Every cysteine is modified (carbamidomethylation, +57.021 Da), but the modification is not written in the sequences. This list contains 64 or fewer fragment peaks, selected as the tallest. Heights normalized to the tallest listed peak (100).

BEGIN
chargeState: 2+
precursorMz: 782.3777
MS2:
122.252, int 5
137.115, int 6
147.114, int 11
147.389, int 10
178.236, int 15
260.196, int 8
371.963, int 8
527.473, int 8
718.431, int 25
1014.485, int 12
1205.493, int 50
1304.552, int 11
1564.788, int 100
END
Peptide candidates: {"ERYTPGPCEDVLK": "90%"}
Modified residues: only the fixed ones; Molecular formula: C67H106N18O23S; Mass error: +0.6 ppm; Intensity explained: 34%; Bond coverage: 4 of 12; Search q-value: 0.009; Source protein: mRNA-capping enzyme (LOC113501037, A0A7E5WAY4); Taxon: Trichoplusia ni; Observed mass: 1562.741 Da
Annotated peaks: {"y1+": 147.11, "y2+": 260.20, "y9+": 1014.49, "b10+": 1205.49, "b11+": 1304.55}

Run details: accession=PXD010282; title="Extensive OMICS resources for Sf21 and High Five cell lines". Species in the dataset: Spodoptera frugiperda and Trichoplusia ni. Conditions of this sample: strain: High Five; material: cells; extract: tryptic peptides, high pH reversed-phase prefractionated; method: MaxQuant Andromeda peak list, HCD FTMS. Enzymatic digestion was performed using trypsin. Processing: isotope clusters collapsed and converted to charge 1; other peaks left as measured.